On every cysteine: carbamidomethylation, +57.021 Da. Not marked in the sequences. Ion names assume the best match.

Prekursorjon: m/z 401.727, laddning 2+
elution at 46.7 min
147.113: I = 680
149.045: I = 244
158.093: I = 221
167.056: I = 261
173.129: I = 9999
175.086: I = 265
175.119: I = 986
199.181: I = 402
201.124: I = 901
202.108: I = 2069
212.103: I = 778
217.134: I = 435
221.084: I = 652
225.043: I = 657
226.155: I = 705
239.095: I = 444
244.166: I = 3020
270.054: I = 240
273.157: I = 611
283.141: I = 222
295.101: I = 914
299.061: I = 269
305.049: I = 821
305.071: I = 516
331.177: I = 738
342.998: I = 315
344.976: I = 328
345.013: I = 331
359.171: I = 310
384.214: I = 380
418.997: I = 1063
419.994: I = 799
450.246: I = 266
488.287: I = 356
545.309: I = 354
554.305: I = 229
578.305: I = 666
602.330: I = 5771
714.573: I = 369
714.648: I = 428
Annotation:
| m/z | ion |
|---|---|
| 147.113 | y1 |
| 244.166 | y2 |
| 488.287 | y4 |
| 545.309 | y5 |
| 273.157 | y5++ |
| 602.330 | y6 |
| 201.124 | b2 |
| 226.155 | y2-H2O |
| 173.129 | a2 |
| 212.103 | internal GGP |
| 359.171 | internal GGPF |
What it could be: {"SLGGPFPK": 0.98}
Modifications: none
Chemical formula: C38H59N9O10
Matched intensity: 60%
Cleavages seen: 5 of 7
Neutral mass: 801.439 Da
Peptide ends: one end was not made by the enzyme
Order not fixed by the main ion series: S1-L2, P5-F6

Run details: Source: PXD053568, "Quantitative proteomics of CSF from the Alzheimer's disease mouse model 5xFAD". The origin of the sample is Mus musculus. Experimental condition: material: cerebrospinal fluid. The proteins were cleaved with trypsin. The mass spectrometer used was Q Exactive HF, with HCD as the fragmentation method.